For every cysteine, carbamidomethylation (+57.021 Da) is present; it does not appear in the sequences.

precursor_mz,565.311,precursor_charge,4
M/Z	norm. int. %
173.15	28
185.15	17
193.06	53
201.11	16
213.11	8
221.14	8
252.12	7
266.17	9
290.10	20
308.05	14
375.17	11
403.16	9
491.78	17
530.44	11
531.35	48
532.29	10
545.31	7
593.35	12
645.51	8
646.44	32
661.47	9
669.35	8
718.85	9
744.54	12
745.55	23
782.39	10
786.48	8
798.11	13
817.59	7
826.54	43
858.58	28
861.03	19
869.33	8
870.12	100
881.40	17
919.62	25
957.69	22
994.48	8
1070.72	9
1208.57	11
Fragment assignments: y2 (252.12); y4 (531.35); y4 2+ (266.17); y5 (646.44); y6 (745.55); y7 (858.58); y8 (957.69); y9 (1070.72); y11 2+ (661.47); y12 2+ (718.85); y15 2+ (826.54); y16 2+ (870.12); y17 2+ (919.62); b2 (221.14); b3 (308.05); y15-H2O 2+ (817.59); y15-H2O 3+ (545.31); y16-H2O 2+ (861.03); b3-H2O (290.10); a2 (193.06); y14 2+ or b16-H2O 2+ (798.11); y4 13C (532.29)
Peptide call: GYSLVSGGTDNHLVLVDLR[Label:13C(6)15N(4)]PK[Label:13C(6)15N(2)] [firm]
Formula: C87[13C]12H162N22[15N]6O31
Theoretical neutral mass: 2257.2185 Da
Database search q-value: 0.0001
Protein: Serine hydroxymethyltransferase, mitochondrial (SHMT2, P34897)
Species: Homo sapiens
Observed mass: 2257.215 Da

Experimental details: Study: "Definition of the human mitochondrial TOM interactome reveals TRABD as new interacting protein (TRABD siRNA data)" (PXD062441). The sample under study is from Homo sapiens. The sample: strain: HEK293 Flp-In T-REx; material: whole cell lysate; medium: SILAC DMEM high glucose with 10% dialyzed FBS; time: 72 h after siRNA transfection; silac mix: TRABD siRNA versus non-targeting siRNA. The peptides result from digestion with trypsin. The measurements used Orbitrap Ascend as the mass spectrometer and HCD for fragmentation. Fragment tolerance: 0.5 m/z.